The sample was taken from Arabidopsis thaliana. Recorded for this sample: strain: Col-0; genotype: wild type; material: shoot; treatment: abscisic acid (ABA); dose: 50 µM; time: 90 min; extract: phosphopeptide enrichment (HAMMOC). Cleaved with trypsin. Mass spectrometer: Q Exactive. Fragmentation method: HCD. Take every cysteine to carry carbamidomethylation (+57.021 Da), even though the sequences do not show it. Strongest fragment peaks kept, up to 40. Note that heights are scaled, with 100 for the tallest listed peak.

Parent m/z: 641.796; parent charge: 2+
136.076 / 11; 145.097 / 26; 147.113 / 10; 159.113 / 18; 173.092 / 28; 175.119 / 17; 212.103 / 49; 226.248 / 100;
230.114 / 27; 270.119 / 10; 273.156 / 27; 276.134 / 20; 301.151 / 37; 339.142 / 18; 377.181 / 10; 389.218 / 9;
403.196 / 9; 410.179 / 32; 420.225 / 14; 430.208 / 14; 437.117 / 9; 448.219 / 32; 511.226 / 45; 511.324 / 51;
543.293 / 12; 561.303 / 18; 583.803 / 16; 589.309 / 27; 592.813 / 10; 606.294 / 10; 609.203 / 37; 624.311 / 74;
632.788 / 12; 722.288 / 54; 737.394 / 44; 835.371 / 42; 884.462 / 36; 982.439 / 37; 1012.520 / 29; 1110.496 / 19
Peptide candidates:
1) ATGAFILTAS[Phospho]HN, probability 0.99
Elemental formula: C53H84N15O20P
Matched intensity: 75%
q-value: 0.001
Observed mass: 1281.577 Da
Residues the ladder does not order: A1-T2, T8-A9, H11-N12
What each peak is: 270.12 [y2]; 437.12 [y3]; 609.20 [y5]; 722.29 [y6]; 835.37 [y7]; 982.44 [y8]; 1110.50 [y10]; 173.09 [b2]; 230.11 [b3]; 301.15 [b4]; 448.22 [b5]; 561.30 [b6]; 339.14 [y3-H3PO4]; 410.18 [y4-H3PO4]; 511.23 [y5-H3PO4]; 624.31 [y6-H3PO4]; 737.39 [y7-H3PO4]; 884.46 [y8-H3PO4]; 1012.52 [y10-H3PO4]; 212.10 [b3-H2O]; 430.21 [b5-H2O]; 543.29 [b6-H2O]; 145.10 [a2]; 273.16 [a4]; 420.23 [a5]; 632.79 [p-H2O^2+]; 276.13 [GAF internal]; 377.18 [TGAF internal]; 389.22 [GAFI internal]